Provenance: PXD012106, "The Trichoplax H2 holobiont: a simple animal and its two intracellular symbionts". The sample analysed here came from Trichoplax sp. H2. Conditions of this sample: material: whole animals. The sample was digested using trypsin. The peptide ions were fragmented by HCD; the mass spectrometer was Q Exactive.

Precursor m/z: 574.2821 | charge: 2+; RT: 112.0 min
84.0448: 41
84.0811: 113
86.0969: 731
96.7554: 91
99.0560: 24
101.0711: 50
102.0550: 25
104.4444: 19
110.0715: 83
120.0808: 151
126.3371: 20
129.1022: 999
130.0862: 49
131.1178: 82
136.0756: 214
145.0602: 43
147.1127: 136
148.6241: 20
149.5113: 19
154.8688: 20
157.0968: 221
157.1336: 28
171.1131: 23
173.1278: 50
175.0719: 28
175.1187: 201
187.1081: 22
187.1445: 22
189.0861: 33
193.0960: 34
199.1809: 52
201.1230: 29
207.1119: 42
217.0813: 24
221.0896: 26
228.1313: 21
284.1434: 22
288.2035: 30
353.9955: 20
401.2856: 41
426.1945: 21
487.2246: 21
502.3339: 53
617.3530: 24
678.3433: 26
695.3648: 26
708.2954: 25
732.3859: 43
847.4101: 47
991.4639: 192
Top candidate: GVGSDDDTLIR
How sure: near certain, 99%
Theoretical neutral mass: 1146.5517 Da; Error: -1.8 ppm; Matched intensity: 62%; Backbone bonds with an ion: 8 of 10; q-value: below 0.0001; From protein: Annexin (TRIADDRAFT_57118, B3S0N9); Neutral mass: 1146.550 Da; Residues the ladder does not order: G1-V2, G3-S4
Assignments:
84.0448: 41 (?)
84.0811: 113 (?)
86.0969: 731 (imm. L/I)
96.7554: 91 (?)
99.0560: 24 (?)
101.0711: 50 (?)
102.0550: 25 (?)
104.4444: 19 (?)
110.0715: 83 (?)
120.0808: 151 (?)
126.3371: 20 (?)
129.1022: 999 (a2)
130.0862: 49 (?)
131.1178: 82 (?)
136.0756: 214 (?)
145.0602: 43 (GS internal)
147.1127: 136 (?)
148.6241: 20 (?)
149.5113: 19 (?)
154.8688: 20 (?)
157.0968: 221 (b2)
157.1336: 28 (?)
171.1131: 23 (?)
173.1278: 50 (?)
175.0719: 28 (?)
175.1187: 201 (y1)
187.1081: 22 (?)
187.1445: 22 (?)
189.0861: 33 (DT-CO internal)
193.0960: 34 (?)
199.1809: 52 (?)
201.1230: 29 (?)
207.1119: 42 (?)
217.0813: 24 (DT internal)
221.0896: 26 (?)
228.1313: 21 (?)
284.1434: 22 (?)
288.2035: 30 (y2)
353.9955: 20 (?)
401.2856: 41 (y3)
426.1945: 21 (?)
487.2246: 21 (y9-H2O^2)
502.3339: 53 (y4)
617.3530: 24 (y5)
678.3433: 26 (?)
695.3648: 26 (?)
708.2954: 25 (?)
732.3859: 43 (y6)
847.4101: 47 (y7)
991.4639: 192 (y9)